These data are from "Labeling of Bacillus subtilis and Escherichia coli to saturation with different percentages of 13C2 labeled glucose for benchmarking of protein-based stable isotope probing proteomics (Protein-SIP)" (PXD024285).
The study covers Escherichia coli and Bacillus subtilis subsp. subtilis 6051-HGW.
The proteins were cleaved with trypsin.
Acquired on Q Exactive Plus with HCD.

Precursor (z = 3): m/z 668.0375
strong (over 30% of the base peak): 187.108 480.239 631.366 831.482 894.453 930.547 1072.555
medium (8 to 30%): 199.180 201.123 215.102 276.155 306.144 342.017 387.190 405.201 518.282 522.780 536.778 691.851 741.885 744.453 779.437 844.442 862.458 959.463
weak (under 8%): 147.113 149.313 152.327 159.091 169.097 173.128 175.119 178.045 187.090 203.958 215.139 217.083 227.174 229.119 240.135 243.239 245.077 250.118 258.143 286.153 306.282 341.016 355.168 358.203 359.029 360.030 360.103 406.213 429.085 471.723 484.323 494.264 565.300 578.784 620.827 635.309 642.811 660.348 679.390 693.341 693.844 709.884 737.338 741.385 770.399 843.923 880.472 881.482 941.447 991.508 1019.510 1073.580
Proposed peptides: {"KKEITDEDLVSLILEEK": 0.99}
Formula: C88H152N20O32
Monoisotopic mass: 2001.0882 Da
Cleavages seen: 11 of 16
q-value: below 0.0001
From protein: 2-isopropylmalate synthase (leuA, P94565)
Location: 366-382
Residues whose order the peaks leave open: K1-D6
Peaks accounted for: 147.113: y1; 276.155: y2; 405.201: y3; 518.282: y4; 631.366: y5; 744.453: y6; 831.482: y7; 930.547: y8; 358.203: b6++; 844.442: b7; 959.463: b8; 480.239: b8++; 1072.555: b9; 536.778: b9++; 258.143: y2-H2O; 387.190: y3-H2O; 941.447: b8-H2O; 471.723: b8-NH3++; 620.827: b11-H2O++; 169.097: int(VS-H2O); 173.128: int(SL-CO); 187.108: int(VS); 199.180: int(LI-CO); 201.123: int(SL); 215.139: int(IT); 217.083: int(TD); 227.174: int(LI); 229.119: int(DL); 245.077: int(DE); 360.103: int(DED)